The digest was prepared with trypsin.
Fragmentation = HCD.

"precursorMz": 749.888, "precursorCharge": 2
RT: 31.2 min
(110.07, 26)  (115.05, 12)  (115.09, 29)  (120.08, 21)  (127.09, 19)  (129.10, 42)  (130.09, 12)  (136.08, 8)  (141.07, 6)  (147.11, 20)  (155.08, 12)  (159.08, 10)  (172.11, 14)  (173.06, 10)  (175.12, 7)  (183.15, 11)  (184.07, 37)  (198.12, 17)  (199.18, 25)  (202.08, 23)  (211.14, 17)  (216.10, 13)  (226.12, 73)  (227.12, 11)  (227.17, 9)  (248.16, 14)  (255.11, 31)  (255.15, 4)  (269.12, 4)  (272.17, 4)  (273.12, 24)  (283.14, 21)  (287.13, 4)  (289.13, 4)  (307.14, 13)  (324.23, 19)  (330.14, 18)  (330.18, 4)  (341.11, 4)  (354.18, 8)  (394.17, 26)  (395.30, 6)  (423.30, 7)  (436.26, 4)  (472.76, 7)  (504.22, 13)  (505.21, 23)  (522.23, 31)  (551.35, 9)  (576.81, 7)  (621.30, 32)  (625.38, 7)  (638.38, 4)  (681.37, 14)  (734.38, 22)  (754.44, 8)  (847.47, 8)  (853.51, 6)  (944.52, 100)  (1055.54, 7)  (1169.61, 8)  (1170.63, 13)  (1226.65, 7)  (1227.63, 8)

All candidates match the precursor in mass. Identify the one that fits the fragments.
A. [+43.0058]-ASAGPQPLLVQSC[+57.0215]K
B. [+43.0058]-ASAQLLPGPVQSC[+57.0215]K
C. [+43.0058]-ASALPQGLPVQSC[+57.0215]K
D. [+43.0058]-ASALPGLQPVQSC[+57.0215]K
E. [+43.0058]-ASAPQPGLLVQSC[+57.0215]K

A - [+43.0058]-ASAGPQPLLVQSC[+57.0215]K. Matched ions (b and y): 14 for A, 9 for B, 9 for C, 9 for D and 11 for E.

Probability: 99%
Fragment annotation:
147.11  y1
307.14  y2
394.17  y3
522.23  y4
621.30  y5
734.38  y6
847.47  y7
944.52  y8
472.76  y8²⁺
1226.65  y11
115.05  b1
202.08  b2
273.12  b3
330.14  b4
129.10  y1-H2O
130.09  y1-NH3
289.13  y2-H2O
504.22  y4-H2O
505.21  y4-NH3
576.81  y10-NH3²⁺
184.07  b2-H2O
255.11  b3-H2O
127.09  internal GP-CO
141.07  internal SA-H2O
155.08  internal GP
159.08  internal SA
183.15  internal PL-CO
198.12  internal PQ-CO
199.18  internal LL-CO
211.14  internal PL
216.10  internal QS
226.12  internal PQ
227.17  internal LL
283.14  internal GPQ
324.23  internal PLL
354.18  internal AGPQ
423.30  internal PLLV
436.26  internal PQPL
551.35  internal PLLVQ
638.38  internal PLLVQS